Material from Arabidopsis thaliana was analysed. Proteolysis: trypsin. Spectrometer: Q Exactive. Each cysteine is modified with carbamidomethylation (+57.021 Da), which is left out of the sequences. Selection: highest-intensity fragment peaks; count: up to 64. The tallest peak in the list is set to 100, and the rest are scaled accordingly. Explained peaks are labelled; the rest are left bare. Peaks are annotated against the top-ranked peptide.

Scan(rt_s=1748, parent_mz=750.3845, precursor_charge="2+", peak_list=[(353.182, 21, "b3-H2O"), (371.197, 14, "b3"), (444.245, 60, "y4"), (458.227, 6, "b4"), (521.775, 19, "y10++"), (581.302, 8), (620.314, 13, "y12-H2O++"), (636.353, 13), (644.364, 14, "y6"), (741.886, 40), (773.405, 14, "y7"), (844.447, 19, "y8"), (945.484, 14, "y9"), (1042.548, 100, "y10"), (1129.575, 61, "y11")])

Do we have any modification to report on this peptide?
Negative.

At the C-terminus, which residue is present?
K = lysine.

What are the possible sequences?
  ELQSPTAESLPAEK (0.99)

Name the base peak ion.
The peak at m/z 1042.548 is assigned to y10, which represents the last 10 residues (PTAESLPAEK), charge 1+.